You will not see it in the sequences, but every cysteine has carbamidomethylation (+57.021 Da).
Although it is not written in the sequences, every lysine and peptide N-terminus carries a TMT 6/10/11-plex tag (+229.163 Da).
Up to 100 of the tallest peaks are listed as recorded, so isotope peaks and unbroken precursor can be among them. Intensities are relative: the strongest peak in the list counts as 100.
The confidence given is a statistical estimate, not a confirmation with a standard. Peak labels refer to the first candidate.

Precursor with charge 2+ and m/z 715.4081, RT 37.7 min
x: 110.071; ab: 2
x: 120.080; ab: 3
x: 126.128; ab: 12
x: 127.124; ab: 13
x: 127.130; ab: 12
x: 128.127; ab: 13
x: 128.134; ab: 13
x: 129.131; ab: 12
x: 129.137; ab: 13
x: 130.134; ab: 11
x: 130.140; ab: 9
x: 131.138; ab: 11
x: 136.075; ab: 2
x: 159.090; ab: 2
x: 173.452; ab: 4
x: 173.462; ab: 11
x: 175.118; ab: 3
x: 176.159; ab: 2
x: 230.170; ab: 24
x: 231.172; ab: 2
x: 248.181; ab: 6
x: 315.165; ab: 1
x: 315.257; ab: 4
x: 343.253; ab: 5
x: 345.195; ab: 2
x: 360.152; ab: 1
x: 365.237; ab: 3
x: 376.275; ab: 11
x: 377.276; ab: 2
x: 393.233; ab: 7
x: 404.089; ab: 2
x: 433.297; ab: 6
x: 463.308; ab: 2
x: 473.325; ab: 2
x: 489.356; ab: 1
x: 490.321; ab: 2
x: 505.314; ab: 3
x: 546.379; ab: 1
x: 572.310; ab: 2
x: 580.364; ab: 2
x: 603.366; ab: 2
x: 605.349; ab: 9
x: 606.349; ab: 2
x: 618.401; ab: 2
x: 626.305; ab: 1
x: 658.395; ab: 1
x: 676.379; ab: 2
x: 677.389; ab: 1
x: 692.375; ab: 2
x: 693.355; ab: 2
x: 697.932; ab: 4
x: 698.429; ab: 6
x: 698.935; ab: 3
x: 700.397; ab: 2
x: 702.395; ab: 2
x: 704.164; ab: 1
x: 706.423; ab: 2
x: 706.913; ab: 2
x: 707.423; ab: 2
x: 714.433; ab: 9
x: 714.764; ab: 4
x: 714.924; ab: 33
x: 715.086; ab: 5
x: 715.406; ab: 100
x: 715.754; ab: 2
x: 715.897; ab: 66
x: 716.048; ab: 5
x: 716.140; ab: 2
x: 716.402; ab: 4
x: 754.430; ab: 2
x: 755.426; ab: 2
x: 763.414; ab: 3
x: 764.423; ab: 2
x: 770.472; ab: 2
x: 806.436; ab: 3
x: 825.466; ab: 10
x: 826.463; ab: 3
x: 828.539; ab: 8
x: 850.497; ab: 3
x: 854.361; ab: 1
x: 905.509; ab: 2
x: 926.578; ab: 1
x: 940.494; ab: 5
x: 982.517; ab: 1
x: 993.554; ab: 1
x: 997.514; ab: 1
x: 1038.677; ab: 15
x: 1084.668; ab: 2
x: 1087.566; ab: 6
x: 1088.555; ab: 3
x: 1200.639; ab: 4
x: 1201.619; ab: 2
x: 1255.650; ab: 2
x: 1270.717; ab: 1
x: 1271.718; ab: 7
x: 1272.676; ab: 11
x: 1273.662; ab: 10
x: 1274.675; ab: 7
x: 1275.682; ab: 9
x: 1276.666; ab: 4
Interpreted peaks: [(376.275, "y1"), (433.297, "y2"), (580.364, "y3"), (754.430, "y5"), (825.466, "y6"), (940.494, "y7"), (1087.566, "y8"), (343.253, "b1"), (490.321, "b2"), (605.349, "b3"), (676.379, "b4"), (763.414, "b5"), (997.514, "b7"), (315.257, "a1"), (715.406, "precursor^2"), (120.080, "imm F"), (230.170, "tag ion"), (126.128, "reporter ion"), (127.124, "reporter ion"), (127.130, "reporter ion"), (128.127, "reporter ion"), (128.134, "reporter ion"), (129.131, "reporter ion"), (129.137, "reporter ion"), (130.134, "reporter ion"), (130.140, "reporter ion"), (131.138, "reporter ion"), (231.172, "tag ion isotope"), (377.276, "y1 isotope"), (606.349, "b3 isotope"), (677.389, "b4 isotope"), (764.423, "b5 isotope"), (826.463, "y6 isotope")]
Proposed peptide: LFDASSFGK
Confidence in the match: 99%
Molecular formula: C61[13C]8H106N12[15N]2O18; Source protein: ADP/ATP translocase 4 (SLC25A31, Q9H0C2); Residues: 14-22; Neutral mass: 1428.802 Da

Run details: Source organism: Homo sapiens. Recorded for this sample: material: sperm from semen; clinical group: normal. Digestion was done with trypsin. Fragment spectra were generated by HCD and measured on Orbitrap Fusion.